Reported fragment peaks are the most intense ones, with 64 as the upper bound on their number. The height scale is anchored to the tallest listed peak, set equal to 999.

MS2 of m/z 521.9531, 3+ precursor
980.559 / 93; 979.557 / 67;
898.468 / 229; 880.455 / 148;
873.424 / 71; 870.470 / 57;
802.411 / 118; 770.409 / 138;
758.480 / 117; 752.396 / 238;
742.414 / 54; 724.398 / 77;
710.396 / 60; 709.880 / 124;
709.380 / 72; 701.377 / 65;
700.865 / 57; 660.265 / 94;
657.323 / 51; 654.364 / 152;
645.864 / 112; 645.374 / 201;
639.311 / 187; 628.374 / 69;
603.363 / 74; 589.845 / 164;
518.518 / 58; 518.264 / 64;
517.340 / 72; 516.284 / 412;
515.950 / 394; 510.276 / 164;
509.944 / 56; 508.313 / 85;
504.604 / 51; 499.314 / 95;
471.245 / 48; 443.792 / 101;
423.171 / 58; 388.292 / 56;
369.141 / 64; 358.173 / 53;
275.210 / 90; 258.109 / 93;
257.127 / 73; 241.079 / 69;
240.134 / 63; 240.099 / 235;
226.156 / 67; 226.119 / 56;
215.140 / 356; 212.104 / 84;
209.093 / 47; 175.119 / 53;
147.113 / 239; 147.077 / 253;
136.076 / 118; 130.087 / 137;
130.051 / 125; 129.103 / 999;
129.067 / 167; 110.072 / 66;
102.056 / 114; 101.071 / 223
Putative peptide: QQEYEKLQEIKK [99%]
PTMs: none
Chemical formula: C69H114N18O23
Precursor error: +4.5 ppm
Matched intensity: 51%
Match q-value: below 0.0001
Protein match: 4Fe4S-binding SPASM domain protein (DEACI_2036, A0A8S0WGU8)
Location: 35-46
Organism: Acididesulfobacillus acetoxydans
Observed mass: 1562.837 Da
Order taken from the database: L7-Q8
Assignments: 147.113: y1 | 275.210: y2 | 388.292: y3 | 517.340: y4 | 758.480: y6 | 443.792: y7(2+) | 508.313: y8(2+) | 589.845: y9(2+) | 654.364: y10(2+) | 257.127: b2 | 709.380: b11(2+) | 129.103: y1-H2O | 130.087: y1-NH3 | 628.374: y5-NH3 | 709.880: y11-NH3(2+) | 240.099: b2-NH3 | 369.141: b3-NH3 | 660.265: b5-H2O | 700.865: b11-NH3(2+) | 101.071: a1 | 358.173: a3 | 515.950: precursor-H2O(3+) | 516.284: precursor-NH3(3+) | 102.056: E immonium | 136.076: Y immonium

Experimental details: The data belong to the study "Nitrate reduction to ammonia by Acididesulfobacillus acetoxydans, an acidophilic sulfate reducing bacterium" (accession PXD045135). The biological source of the sample is Acididesulfobacillus acetoxydans. Conditions of this sample: strain: DSM 29876; material: cells; medium: anoxic basal medium with glycerol and yeast extract; time: mid-exponential phase; treatment: nitrate as electron acceptor (20 mM nitrate). Protease for the digest: trypsin. MS/MS on Orbitrap Exploris 480, fragmentation by HCD.